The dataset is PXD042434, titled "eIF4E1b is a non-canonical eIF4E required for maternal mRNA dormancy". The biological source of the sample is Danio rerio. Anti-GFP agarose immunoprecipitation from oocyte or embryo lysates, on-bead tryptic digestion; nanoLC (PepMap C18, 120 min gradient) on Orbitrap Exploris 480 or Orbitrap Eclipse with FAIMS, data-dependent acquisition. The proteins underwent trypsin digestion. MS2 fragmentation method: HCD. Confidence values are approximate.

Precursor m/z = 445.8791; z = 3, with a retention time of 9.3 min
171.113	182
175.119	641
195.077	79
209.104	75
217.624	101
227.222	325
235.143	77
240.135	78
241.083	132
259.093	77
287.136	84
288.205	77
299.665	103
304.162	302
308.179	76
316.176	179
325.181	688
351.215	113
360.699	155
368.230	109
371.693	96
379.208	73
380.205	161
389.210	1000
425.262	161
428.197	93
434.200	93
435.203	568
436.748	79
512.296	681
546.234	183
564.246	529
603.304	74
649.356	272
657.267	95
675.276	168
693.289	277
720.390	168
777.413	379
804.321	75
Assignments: 175.119 is y(1)+ +R, 304.162 is y(2)+ +E, 435.203 is y(3)+ +M, 564.246 is y(4)+ +E, 693.289 is y(5)+ +E, 287.136 is y(2)-NH3+, 546.234 is y(4)-H2O+, 675.276 is y(5)-H2O+, 804.321 is y(6)-H2O+, 368.230 is b(3)-NH3+
Rank 1: KKQEEEEMER, 0.99
PTMs: none; Mass error: +1.4 ppm; Matched intensity: 33%; Bond coverage: 5 of 9; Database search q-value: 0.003; Organism: Danio rerio; Order taken from the database: K1-E5
Likely also present: IGAHSHIR (2+, m/z 445.75): 171.113 is b(2)+, 288.205 is y(2)+, 379.208 is b(4)+, 425.262 is y(3)+, 512.296 is y(4)+, 603.304 is b(6)+, 649.356 is y(5)+, 720.390 is y(6)+, 777.413 is y(7)+